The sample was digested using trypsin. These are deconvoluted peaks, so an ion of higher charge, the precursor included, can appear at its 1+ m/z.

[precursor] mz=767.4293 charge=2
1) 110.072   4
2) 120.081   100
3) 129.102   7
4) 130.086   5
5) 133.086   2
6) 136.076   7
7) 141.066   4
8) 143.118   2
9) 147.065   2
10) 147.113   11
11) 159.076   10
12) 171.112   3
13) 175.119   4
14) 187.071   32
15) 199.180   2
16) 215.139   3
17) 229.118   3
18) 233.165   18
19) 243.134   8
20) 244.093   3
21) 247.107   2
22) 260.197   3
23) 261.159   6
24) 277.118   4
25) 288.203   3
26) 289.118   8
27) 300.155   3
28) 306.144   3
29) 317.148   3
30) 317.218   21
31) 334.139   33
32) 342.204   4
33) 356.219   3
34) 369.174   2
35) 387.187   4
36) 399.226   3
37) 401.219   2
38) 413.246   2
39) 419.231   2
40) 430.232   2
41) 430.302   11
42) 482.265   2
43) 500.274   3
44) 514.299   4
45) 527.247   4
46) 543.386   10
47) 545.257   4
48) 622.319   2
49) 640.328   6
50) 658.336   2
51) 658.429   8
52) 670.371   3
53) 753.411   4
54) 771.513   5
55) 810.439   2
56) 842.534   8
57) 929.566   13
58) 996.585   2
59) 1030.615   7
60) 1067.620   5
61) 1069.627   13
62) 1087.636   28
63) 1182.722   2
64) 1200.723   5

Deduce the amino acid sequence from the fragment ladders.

The 2+ precursor at m/z 767.4293 corresponds to a neutral mass of 1532.844 Da.

Start at 19.018 (water plus a proton) and follow the y series from the C-terminus:
y1 147.113: +128.095 = K
y2 260.197: +113.084 = L/I
y3 317.218: +57.021 = G
y4 430.302: +113.084 = L/I
y5 543.386: +113.084 = L/I
y? 842.534: +299.148 = a gap consistent with L/I + W
y? 929.566: +87.032 = S
y? 1030.615: +101.049 = T
y? 1087.636: +57.021 = G
y? 1200.723: +113.087 = L/I
End of the y ladder to MH+: 333.13 = a gap consistent with F + W, or M(+15.99) + W

We read the b series from the N-terminus, starting from a proton (1.007):
b? 187.071: +186.064 = a gap consistent with W, or A + D, or E + G
b? 334.139: +147.068 = F

What the steps support is [186.064 Da]FLGTS[299.148 Da]LLGLK; they leave the rest open. Read L as L or I.

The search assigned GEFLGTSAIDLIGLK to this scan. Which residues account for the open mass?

186.064: GE, 186.064 by calculation
299.148: AID, 299.148 by calculation
Its calculated mass is 1532.845 Da, and the precursor gives 1532.844.

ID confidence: 0.99
Peak labels:
- Imm-F, 120.081
- b3, 334.139
- b2, 187.071
- y11, 1087.636
- y3, 317.218
- FL-CO internal, 233.165
- y11-H2O, 1069.627
- y9, 929.566
- y4, 430.302
- y1, 147.113
- y5, 543.386
- a2, 159.076
- y8, 842.534
- y10, 1030.615
- y1-H2O, 129.102
- FL internal, 261.159
- y12, 1200.723
- y1-NH3, 130.086
- EF internal, 277.118
- SAID internal, 387.187
- IDL internal, 342.204
- AID internal, 300.155
- LG internal, 171.112
- GTSA internal, 317.148
- y2, 260.197
- DLIG internal, 399.226
- ID internal, 229.118
- a3, 306.144
- FLGT internal, 419.231
- LG-CO internal, 143.118